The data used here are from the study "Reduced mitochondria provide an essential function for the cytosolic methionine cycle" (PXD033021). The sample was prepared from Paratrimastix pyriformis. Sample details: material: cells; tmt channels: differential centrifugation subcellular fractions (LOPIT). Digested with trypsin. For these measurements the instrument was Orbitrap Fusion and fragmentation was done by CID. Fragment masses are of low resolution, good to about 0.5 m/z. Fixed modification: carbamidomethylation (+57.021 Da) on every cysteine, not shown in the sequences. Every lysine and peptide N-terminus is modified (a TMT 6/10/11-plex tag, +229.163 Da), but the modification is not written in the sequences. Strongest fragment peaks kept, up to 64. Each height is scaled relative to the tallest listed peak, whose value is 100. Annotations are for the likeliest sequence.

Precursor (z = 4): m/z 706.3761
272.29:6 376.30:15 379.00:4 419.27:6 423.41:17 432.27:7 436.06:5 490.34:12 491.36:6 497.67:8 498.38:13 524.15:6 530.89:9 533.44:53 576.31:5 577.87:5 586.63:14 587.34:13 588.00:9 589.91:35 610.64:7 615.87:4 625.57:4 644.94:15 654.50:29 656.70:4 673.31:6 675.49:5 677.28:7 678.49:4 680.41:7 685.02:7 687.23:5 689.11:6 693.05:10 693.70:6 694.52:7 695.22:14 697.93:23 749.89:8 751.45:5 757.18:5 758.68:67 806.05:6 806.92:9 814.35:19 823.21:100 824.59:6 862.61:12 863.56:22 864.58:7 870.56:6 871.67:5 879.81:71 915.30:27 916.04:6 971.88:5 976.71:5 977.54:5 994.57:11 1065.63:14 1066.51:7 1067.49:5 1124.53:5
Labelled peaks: [(823.21, "y11^2"), (879.81, "y12^2"), (758.68, "y10^2"), (533.44, "b8^2"), (589.91, "b9^2"), (654.50, "b10^2"), (915.30, "y13^2"), (863.56, "b6"), (376.30, "y1"), (644.94, "y8^2"), (1065.63, "b8"), (587.34, "y7^2"), (490.34, "b2"), (994.57, "b7"), (530.89, "y6^2"), (1066.51, "b8 isotope"), (864.58, "b6 isotope"), (870.56, "y5")]
Proposed sequence: FLSQTGMAIELNDLW[+3.9949]IDHEK
Chance of being right: 0.90
PTMs: oxidation to kynurenine on W15
Molecular formula: C121[13C]8H202N28[15N]2O38S
Calculated mass: 2821.4726 Da
Mass error: +0.9 ppm
Matched intensity: 60%
Bonds covered: 11 of 19
Source protein: RING-type domain-containing protein (PAPYR_6404, A0ABQ8UFE7)
Species: Paratrimastix pyriformis